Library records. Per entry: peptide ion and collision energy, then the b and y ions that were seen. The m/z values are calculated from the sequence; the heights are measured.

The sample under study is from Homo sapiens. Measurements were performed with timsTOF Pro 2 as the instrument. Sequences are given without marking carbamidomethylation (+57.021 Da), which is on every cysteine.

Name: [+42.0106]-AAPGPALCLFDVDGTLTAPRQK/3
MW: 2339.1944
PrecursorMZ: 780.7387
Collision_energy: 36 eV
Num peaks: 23
300.185 8 y5²⁺
339.166 57 b4
350.709 96 y6²⁺
486.285 88 y9²⁺
528.325 82 y4
599.362 100 y5
700.410 84 y6
724.381 56 y13²⁺
780.371 74 b8
780.923 60 y14²⁺
813.494 51 y7
860.938 74 y15²⁺
914.542 59 y8
952.999 82 y17²⁺
971.563 51 y9
1001.525 92 y18²⁺
1030.036 62 y19²⁺
1078.562 65 y20²⁺
1086.590 65 y10
1114.081 64 y21²⁺
1185.659 74 y11
1300.686 39 y12
1527.715 16 b15

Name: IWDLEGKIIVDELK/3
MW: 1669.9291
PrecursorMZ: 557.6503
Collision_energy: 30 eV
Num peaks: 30
260.197 12 y2
300.171 21 b2
358.713 10 y6²⁺
389.239 9 y3
415.198 23 b3
421.724 11 b7²⁺
479.303 5 y8²⁺
504.266 12 y4
507.813 25 y9²⁺
528.282 15 b4
572.335 13 y10²⁺
603.335 25 y5
628.877 14 y11²⁺
641.856 9 b11²⁺
657.324 9 b5
686.390 66 y12²⁺
714.346 10 b6
716.419 35 y6
779.430 100 y13²⁺
829.503 1 y7
842.441 12 b7
955.525 21 b8
957.598 5 y8
1014.619 7 y9
1068.609 5 b9
1143.662 12 y10
1167.677 7 b10
1256.746 15 y11
1371.773 9 y12
1411.747 8 b12

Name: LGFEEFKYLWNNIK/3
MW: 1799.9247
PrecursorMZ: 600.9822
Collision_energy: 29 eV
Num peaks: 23
318.181 44 b3
374.240 33 y3
447.224 50 b4
488.283 55 y4
507.750 40 b8²⁺
539.806 51 y8²⁺
576.266 32 b5
613.340 26 y9²⁺
657.332 32 b10²⁺
674.362 36 y5
677.861 68 y10²⁺
714.353 23 b11²⁺
723.335 17 b6
742.383 97 y11²⁺
787.446 32 y6
815.917 82 y12²⁺
844.428 100 y13²⁺
851.430 42 b7
950.509 31 y7
1014.493 22 b8
1078.604 30 y8
1225.673 10 y9
1354.715 24 y10

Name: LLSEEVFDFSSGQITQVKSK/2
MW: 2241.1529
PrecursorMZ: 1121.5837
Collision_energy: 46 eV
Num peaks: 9
362.240 74 y3
671.361 44 b6
818.429 100 b7
931.557 47 y8
933.456 66 b8
1075.611 61 y10
1080.525 31 b9
1162.643 28 y11
1309.711 79 y12

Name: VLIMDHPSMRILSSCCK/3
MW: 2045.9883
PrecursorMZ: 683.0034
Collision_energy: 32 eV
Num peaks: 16
213.160 38 b2
326.244 46 b3
572.311 10 b5
590.802 42 b10²⁺
641.238 25 y5
669.820 56 y11²⁺
709.370 31 b6
738.349 35 y12²⁺
790.918 100 b14²⁺
795.863 40 y13²⁺
861.383 40 y14²⁺
893.455 25 b8
917.925 31 y15²⁺
1180.597 19 b10
1338.633 22 y11
1475.692 4 y12

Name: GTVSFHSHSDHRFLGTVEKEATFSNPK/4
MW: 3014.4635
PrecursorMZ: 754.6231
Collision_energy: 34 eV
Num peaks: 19
244.166 67 y2
358.208 56 y3
445.241 57 y4
492.245 14 b5
511.269 100 y9²⁺
592.309 50 y5
625.325 74 y11²⁺
629.304 30 b6
693.357 28 y6
764.394 12 y7
833.398 65 b15²⁺
883.922 72 b16²⁺
893.436 79 y8
933.456 28 b17²⁺
997.977 37 b18²⁺
1021.531 27 y9
1055.454 57 b10
1082.045 66 y19²⁺
1150.575 31 y10